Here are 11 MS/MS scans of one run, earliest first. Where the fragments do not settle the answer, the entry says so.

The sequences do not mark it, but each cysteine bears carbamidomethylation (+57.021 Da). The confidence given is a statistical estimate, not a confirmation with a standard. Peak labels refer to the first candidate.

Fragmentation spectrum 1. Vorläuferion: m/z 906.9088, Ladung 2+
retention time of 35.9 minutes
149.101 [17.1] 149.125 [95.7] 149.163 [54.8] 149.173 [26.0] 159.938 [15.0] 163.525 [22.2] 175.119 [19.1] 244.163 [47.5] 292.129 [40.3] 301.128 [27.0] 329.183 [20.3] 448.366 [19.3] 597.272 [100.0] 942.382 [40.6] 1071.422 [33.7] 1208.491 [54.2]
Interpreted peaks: y1 +R = 175.119, y5 = 597.272, y8 +TED = 942.382, y9 +E = 1071.422, y10 +H = 1208.491, b2 +YQ = 292.129, int(QLS) = 329.183
Top hit: YQLSIHETEDPND[Dehydrated]NR
Conf.: 35%
Close rivals: none in contention

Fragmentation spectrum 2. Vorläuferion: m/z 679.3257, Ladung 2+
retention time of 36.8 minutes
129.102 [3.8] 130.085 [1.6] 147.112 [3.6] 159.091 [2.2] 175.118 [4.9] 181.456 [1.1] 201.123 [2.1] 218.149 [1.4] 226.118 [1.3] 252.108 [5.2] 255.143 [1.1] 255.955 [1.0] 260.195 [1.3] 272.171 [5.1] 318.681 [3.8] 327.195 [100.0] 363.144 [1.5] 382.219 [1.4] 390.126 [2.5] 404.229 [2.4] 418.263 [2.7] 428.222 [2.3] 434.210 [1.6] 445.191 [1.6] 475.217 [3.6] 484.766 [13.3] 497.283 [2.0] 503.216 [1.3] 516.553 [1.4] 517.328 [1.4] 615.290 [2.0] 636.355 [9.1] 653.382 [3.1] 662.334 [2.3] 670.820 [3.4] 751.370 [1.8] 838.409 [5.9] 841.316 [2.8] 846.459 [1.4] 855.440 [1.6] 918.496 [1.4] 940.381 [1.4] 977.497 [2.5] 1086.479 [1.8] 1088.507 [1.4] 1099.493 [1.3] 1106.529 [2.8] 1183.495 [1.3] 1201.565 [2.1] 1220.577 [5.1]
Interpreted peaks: y1 +R = 175.118, y2 +P = 272.171, y5 +PQR = 653.382, y5++ = 327.195, y7 +SD = 855.440, y7++ = 428.222, y8++ +I = 484.766, b3 +Q[Ammonia-loss]YD = 390.126, b4 +I = 503.216, b9 = 1086.479, y2-NH3 = 255.143, y5-NH3 = 636.355, y5-NH3++ = 318.681, y7-NH3 = 838.409, a4 = 475.217, prec-NH3++ = 670.820, int(IS) = 201.123, int(PQ) = 226.118, int(PQR) = 382.219
Top hit: Q[Ammonia-loss]YDISDPQRPR
Conf.: 65%
Close rivals: none in contention

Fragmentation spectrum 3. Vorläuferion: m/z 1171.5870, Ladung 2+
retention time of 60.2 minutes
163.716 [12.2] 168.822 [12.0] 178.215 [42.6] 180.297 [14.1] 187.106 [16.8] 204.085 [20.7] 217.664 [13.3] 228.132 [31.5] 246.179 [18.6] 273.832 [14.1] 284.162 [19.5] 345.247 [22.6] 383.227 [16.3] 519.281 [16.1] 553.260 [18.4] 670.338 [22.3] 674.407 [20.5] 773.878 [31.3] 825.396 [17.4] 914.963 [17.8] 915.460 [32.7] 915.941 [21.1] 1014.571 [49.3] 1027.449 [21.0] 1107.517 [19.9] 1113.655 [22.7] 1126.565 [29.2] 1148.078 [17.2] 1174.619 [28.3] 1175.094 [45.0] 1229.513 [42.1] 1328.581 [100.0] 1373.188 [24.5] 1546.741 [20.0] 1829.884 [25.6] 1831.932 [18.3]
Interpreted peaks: y2 +VK = 246.179, y3 +V = 345.247, y6 +TEV = 674.407, y10 = 1014.571, y11 +V = 1113.655, b8 = 825.396, b10 +SD = 1027.449, b12 +SD = 1229.513, b13 +V = 1328.581, b3-H2O = 284.162, b4-H2O = 383.227
Top hit: VTTVAS[Formyl]HTSDSDVPSGVTEVVVK
Conf.: 25%
Close rivals: VTTVASHT[Formyl]SDSDVPSGVTEVVVK (prob. 10%)
The doubt is over which residue is modified.

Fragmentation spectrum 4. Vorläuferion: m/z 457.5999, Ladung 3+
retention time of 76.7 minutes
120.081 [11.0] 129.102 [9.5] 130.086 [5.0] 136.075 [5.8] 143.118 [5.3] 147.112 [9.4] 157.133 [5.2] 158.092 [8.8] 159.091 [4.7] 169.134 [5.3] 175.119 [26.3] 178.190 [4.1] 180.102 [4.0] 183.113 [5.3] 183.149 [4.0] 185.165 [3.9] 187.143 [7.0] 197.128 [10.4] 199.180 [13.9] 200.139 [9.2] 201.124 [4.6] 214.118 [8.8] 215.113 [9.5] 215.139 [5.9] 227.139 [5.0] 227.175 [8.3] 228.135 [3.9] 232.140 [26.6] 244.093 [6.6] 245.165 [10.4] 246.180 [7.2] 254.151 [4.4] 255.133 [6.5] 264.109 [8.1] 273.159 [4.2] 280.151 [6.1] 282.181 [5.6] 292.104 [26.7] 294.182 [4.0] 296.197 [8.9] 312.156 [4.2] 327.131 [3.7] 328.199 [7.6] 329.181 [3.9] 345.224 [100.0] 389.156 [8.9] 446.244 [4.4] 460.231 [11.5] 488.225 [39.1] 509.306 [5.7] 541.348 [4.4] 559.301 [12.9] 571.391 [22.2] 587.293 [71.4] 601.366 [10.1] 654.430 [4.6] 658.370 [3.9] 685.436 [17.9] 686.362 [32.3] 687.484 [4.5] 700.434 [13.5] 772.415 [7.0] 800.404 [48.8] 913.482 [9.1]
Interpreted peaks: y1 +R = 175.119, y2 +G = 232.140, y3 +I = 345.224, y5 +IL = 571.391, y6 +N = 685.436, b3 +D[Dehydrated]GH = 292.104, b4 +P = 389.156, b5 +V = 488.225, b6 +V = 587.293, b7 +V = 686.362, b8 +N = 800.404, b9 +I = 913.482, y1-NH3 = 158.092, y2-NH3 = 215.113, y3-NH3 = 328.199, a3 = 264.109, a5 = 460.231, a6 = 559.301, a7 = 658.370, a8 = 772.415, int(PV-CO) = 169.134, int(PV) = 197.128, int(IL-CO) = 199.180, int(NI-CO) = 200.139, int(VN) = 214.118, int(IL) = 227.175, int(NI) = 228.135, int(PVV) = 296.197, int(PVVVN) = 509.306
Top hit: D[Dehydrated]GHPVVVNILIGR
Conf.: 85%
Close rivals: none in contention
Formula: C62H103N19O16 | Source protein: 2-hydroxyacyl-CoA lyase 2 (ILVBL, A1L0T0) | Taxon: Homo sapiens | Stretches of unproven order: D1-H3

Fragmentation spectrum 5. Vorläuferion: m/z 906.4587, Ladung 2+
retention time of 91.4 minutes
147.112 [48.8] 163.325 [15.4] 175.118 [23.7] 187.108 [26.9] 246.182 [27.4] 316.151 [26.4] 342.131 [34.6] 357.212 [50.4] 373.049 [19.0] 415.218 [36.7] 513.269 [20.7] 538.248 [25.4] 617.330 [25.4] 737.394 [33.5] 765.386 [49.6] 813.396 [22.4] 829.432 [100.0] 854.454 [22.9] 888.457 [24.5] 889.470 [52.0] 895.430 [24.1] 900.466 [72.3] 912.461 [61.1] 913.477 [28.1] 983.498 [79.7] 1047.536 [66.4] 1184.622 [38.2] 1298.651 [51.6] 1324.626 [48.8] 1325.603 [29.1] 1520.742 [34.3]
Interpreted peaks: y1 +K = 147.112, y2 +V = 246.182, y7 = 829.432, y8 +A = 900.466, y9 +F = 1047.536, y11 +NH = 1298.651, b2 +VS = 187.108, b4 +LD = 415.218, b7 +VNH = 765.386, b8 +F = 912.461, b9 +A = 983.498, b12 +PDE = 1324.626, y3-H2O = 357.212, b8-NH3 = 895.430, a7 = 737.394, int(SLD) = 316.151, int(PDE) = 342.131
Top hit: VSLDVNHFAPDELT[Formyl]VK
Conf.: 85%
Close rivals: none in contention
Formula: C81H126N20O27 | Source protein: Heat shock protein beta-1 (HSPB1, P04792) | Taxon: Homo sapiens | Stretches of unproven order: V1-S2, L3-D4, N6-H7, P10-E12, L13-T14

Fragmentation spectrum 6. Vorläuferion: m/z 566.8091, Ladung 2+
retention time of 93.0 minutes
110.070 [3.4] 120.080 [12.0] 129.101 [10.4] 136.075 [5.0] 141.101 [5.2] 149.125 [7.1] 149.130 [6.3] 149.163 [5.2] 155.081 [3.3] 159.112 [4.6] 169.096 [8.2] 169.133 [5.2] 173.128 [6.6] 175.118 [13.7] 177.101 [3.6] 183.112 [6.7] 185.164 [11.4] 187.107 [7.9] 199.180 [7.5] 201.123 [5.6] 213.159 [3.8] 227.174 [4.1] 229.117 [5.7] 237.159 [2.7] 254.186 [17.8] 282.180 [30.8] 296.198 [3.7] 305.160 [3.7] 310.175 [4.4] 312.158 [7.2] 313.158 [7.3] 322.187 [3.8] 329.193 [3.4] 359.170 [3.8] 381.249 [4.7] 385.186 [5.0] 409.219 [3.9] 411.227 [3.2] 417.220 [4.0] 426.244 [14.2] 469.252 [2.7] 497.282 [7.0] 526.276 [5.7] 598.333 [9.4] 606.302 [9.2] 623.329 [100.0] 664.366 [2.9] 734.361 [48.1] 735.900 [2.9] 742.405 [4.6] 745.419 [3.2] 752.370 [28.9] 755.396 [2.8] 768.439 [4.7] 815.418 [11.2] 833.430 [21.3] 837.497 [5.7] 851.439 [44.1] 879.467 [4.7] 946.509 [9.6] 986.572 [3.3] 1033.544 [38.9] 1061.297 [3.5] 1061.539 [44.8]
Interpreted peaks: y1 +R = 175.118, y2 +F = 322.187, y3 +F = 469.252, y4 +G = 526.276, y5 +P = 623.329, y6 +E[Dehydrated] = 734.361, y7 +V = 833.430, y7++ = 417.220, y8 +I = 946.509, y9 +S = 1033.544, b2 +VS = 187.107, b7 = 664.366, y2-NH3 = 305.160, y5-NH3 = 606.302, y6-NH3++ = 359.170, y7-H2O = 815.418, b2-H2O = 169.096, b3-H2O = 282.180, b4-H2O = 381.249, a2 = 159.112, int(PG) = 155.081, int(SI-CO) = 173.128, int(SI-H2O) = 183.112, int(IV-CO) = 185.164, int(SI) = 201.123, int(IV) = 213.159, Imm-F = 120.080
Top hit: VSIVE[Dehydrated]PGFFR
Conf.: 25%
Close rivals: none in contention

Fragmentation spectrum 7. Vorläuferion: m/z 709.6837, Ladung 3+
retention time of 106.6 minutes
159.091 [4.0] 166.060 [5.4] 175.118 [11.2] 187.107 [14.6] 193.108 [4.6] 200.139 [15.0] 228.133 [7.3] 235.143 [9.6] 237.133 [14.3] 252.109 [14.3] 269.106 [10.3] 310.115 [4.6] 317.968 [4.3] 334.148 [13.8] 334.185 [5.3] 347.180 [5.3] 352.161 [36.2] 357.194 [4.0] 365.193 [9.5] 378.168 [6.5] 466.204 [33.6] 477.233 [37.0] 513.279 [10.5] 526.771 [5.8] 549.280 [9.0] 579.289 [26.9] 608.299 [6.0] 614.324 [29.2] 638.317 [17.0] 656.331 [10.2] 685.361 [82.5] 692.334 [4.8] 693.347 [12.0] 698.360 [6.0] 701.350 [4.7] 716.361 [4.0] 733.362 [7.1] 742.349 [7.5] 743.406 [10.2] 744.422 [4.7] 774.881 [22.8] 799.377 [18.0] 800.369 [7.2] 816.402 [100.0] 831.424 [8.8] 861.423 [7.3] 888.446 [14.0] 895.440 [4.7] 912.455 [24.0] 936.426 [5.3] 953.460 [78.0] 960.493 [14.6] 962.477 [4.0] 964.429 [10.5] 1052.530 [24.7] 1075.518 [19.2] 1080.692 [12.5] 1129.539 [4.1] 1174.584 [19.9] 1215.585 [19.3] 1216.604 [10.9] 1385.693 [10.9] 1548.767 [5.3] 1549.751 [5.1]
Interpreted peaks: y1 +R = 175.118, y5 = 513.279, y6 +T = 614.324, y7 +A = 685.361, y8 +M = 816.402, y9 +H = 953.460, y9++ = 477.233, y10 +V = 1052.530, y10++ = 526.771, y11 +Y = 1215.585, y11++ = 608.299, y13 +GL = 1385.693, y13++ = 693.347, y14 +Y = 1548.767, y14++ = 774.881, y15++ +I = 831.424, y16++ +N = 888.446, y17+++ +H = 638.317, b3 +DVH = 352.161, b4 +N = 466.204, b5 +I = 579.289, b6 +Y = 742.349, b7 +G = 799.377, b8 +L = 912.455, b9 +Y = 1075.518, b10 +V = 1174.584, b11++ +H = 656.331, y9-NH3 = 936.426, b3-H2O = 334.148, a2 = 187.107, int(NI-CO) = 200.139, int(NI) = 228.133, int(VH) = 237.133, int(HN) = 252.109, int(HM) = 269.106, int(HNI) = 365.193
Top hit: DVHNIYGLYVHMATAD[Dehydrated]GLR
Conf.: 80%
Close rivals: none in contention

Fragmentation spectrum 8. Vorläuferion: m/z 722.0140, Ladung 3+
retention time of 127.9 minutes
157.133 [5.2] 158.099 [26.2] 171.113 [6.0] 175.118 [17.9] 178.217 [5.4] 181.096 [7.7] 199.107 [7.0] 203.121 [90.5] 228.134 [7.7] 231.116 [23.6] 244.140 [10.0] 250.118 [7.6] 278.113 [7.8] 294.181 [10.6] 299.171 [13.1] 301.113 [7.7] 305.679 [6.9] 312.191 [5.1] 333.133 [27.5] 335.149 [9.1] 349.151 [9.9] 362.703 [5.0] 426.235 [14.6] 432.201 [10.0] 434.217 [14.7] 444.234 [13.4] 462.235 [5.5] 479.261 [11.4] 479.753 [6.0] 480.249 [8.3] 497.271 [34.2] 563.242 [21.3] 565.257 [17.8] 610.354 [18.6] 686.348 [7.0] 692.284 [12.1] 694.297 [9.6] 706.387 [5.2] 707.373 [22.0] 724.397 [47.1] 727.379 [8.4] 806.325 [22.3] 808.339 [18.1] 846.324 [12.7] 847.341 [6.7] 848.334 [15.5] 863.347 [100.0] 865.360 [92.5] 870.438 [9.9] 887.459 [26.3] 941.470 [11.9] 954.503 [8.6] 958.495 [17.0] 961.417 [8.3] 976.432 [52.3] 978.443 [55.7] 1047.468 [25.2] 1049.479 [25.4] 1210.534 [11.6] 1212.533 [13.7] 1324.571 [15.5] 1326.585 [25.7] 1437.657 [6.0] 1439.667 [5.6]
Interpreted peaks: y1 +R = 175.118, y2 +C = 335.149, y3 +V = 434.217, y5 +E[Dehydrated]M[Oxidation] = 692.284, y6 +N = 806.325, y7 +G = 863.347, y8 +L = 976.432, y9 +A = 1047.468, y10 +Y = 1210.534, y11 +N = 1324.571, y12 +I = 1437.657, b2 +MV = 231.116, b7 = 727.379, b9 +IN = 954.503, y4-H2O = 563.242, y7-NH3 = 846.324, a2 = 203.121, int(PTI-H2O) = 294.181, int(INA) = 299.171, int(PTI) = 312.191, int(NYA) = 349.151, int(PTIN) = 426.235, int(AINY) = 462.235, int(PTINA) = 497.271, int(PTINAI) = 610.354
Top hit: MVPTINAINYALGNE[Dehydrated]M[Oxidation]VCR
Conf.: 85%
Close rivals: none in contention
Formula: C92H150N26O28S3 | Source protein: RPE-retinal G protein-coupled receptor (RGR, P47804) | Taxon: Homo sapiens | Stretches of unproven order: M1-V2, P3-A7, E15-M16

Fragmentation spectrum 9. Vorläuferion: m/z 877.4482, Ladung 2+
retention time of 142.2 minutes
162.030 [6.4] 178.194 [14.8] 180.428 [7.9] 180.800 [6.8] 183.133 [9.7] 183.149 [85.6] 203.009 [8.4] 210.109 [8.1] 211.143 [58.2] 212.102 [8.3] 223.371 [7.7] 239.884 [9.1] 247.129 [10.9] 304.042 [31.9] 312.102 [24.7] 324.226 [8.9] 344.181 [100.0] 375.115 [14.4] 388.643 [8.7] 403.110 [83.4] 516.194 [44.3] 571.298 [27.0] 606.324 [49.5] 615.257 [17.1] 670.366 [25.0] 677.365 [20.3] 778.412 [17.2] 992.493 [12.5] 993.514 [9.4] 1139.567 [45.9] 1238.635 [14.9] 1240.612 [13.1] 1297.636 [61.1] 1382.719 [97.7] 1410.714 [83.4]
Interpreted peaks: y2 +ID = 247.129, y3 +P = 344.181, b4 = 571.298, b5 +V = 670.366, b10 = 1240.612, b11 +G = 1297.636, b12 +L = 1410.714, a12 = 1382.719, int(LPI) = 324.226
Top hit: RLWDVSCD[Dehydrated]LLGLPID
Conf.: 30%
Close rivals: RLWDVS[Dehydrated]CDLLGLPID (prob. 10%)
The doubt is over which residue is modified.

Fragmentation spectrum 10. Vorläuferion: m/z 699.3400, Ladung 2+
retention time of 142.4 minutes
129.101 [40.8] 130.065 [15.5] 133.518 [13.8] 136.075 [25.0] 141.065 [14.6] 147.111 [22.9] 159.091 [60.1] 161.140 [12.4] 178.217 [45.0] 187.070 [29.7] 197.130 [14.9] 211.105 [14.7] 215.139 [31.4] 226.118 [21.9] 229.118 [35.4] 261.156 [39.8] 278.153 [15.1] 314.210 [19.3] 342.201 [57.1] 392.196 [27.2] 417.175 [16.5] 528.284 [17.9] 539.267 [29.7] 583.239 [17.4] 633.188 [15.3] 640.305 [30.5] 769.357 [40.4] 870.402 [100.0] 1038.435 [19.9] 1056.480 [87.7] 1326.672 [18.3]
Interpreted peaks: y1 +K = 147.111, y2 +N = 261.156, y3 +M = 392.196, y4 +F = 539.267, y5 +T = 640.305, y6 +E = 769.357, y7 +T = 870.402, y8 +W = 1056.480, b2 +[Formyl]-SL = 229.118, b3 +L = 342.201, b4 +W = 528.284, y1-H2O = 129.101, b2-H2O = 211.105, a3 = 314.210, int(WTE) = 417.175, Imm-W = 159.091
Top hit: [Formyl]-SLLWTETFMNK
Conf.: 80%
Close rivals: S[Formyl]LLWTETFMNK (prob. 10%)
The doubt is over which residue is modified.
Source protein: Integrin alpha-V (ITGAV, P06756) | Taxon: Homo sapiens

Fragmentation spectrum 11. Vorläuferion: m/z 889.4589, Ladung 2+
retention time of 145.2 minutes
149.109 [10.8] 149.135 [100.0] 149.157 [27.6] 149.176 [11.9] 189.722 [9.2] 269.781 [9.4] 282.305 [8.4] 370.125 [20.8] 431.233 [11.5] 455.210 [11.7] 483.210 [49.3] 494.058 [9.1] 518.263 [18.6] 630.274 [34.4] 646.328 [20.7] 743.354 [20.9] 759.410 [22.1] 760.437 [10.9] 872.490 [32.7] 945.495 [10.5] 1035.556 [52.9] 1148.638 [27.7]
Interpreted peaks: y4 = 431.233, y5 +S = 518.263, y6 +Q = 646.328, y7 +L = 759.410, y8 +L = 872.490, y9 +Y = 1035.556, y10 +L = 1148.638, b3 +[Glu->pyro-Glu]-EEE = 370.125, b4 +L = 483.210, b5 +F = 630.274, b6 +L = 743.354, a4 = 455.210
Top hit: [Glu->pyro-Glu]-EEELFLYLLQSGQAR
Conf.: 75%
Close rivals: none in contention

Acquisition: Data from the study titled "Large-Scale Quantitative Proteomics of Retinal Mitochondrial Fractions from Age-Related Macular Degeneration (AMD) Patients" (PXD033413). This one is from Homo sapiens. RPE pellets freeze/thawed, differential centrifugation to organelle-enriched fraction; surfactant cocktail extraction, precipitation, on-pellet tryptic digestion; nano-LC (65 cm C18, 180 min) Orbitrap Fusion Lumos DDA, HCD, 240k MS1 (IonStar label-free). Conditions of this sample: material: retinal pigment epithelium, organelle-enriched fraction; clinical group: no AMD (Minnesota Grading System stage 1). Peptides were generated by digestion with trypsin. Recorded on Orbitrap Fusion Lumos.